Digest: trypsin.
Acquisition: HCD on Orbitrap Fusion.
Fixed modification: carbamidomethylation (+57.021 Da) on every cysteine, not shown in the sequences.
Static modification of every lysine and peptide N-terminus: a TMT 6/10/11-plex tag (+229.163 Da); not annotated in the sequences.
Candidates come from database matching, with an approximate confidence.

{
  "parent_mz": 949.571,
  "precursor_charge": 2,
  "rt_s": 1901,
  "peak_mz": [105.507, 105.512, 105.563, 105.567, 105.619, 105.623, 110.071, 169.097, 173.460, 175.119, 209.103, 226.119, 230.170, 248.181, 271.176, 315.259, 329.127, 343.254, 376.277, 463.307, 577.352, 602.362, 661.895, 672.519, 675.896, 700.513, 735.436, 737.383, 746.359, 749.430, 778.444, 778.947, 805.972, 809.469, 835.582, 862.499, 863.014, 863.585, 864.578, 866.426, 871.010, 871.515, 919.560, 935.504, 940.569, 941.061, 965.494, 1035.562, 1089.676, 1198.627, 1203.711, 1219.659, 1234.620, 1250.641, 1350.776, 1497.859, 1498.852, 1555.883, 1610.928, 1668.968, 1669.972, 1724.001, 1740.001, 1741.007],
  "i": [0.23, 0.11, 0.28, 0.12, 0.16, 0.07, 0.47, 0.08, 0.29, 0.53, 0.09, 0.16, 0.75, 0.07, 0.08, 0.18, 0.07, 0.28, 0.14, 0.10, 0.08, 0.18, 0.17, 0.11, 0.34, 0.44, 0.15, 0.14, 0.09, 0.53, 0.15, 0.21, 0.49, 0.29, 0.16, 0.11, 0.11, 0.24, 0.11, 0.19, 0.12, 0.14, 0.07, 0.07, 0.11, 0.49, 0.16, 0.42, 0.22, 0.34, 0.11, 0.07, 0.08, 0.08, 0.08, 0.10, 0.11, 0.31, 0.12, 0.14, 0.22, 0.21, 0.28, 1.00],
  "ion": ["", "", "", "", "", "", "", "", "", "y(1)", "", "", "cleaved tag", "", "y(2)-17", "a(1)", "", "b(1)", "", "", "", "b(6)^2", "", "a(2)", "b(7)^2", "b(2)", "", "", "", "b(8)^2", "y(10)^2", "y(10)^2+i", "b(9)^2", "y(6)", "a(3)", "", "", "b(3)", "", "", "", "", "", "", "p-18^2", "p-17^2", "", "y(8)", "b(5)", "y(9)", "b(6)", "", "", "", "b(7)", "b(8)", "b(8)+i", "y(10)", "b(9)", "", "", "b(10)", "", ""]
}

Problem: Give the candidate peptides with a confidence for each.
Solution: IKYPENFFLLR, probability 99%